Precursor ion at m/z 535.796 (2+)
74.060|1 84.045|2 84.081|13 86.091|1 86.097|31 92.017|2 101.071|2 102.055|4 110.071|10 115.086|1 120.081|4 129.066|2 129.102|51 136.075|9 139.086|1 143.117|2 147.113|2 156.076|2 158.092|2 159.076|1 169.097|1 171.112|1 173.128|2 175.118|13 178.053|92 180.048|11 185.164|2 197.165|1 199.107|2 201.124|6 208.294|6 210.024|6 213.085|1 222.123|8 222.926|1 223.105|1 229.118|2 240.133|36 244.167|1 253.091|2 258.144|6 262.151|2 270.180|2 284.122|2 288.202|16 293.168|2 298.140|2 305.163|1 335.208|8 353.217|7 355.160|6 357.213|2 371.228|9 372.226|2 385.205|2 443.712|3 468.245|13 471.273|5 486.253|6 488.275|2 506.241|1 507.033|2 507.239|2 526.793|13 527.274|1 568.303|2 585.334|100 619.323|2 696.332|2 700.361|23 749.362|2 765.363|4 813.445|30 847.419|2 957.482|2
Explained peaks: 84.045 (imm(E-H2O)) | 84.081 (imm(K-NH3)) | 86.097 (imm(L/I)) | 102.055 (a1) | 158.092 (y1-NH3) | 169.097 (internal PA) | 175.118 (y1) | 201.124 (internal LD-CO) | 213.085 (internal DP) | 229.118 (internal LD) | 240.133 (b2-H2O) | 258.144 (b2) | 284.122 (internal DPA) | 288.202 (y2) | 293.168 (y5²⁺) | 298.140 (internal PAE) | 353.217 (b3-H2O) | 357.213 (internal KLD) | 371.228 (b3) | 468.245 (b4-H2O) | 471.273 (y8²⁺) | 486.253 (b4) | 526.793 (prec-H2O²⁺) | 568.303 (y5-NH3) | 585.334 (y5) | 700.361 (y6) | 813.445 (y7)
Ranking: {"EKLDPAELR": 0.99}
Elemental formula: C46H79N13O16; Calculated mass: 1069.5768 Da; Bond coverage: 6 of 8; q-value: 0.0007

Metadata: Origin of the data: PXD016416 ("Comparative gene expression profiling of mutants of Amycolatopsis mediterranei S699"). Organism: Amycolatopsis mediterranei S699. Sample details: material: cells. Digestion enzyme: trypsin. Data were collected on Q Exactive.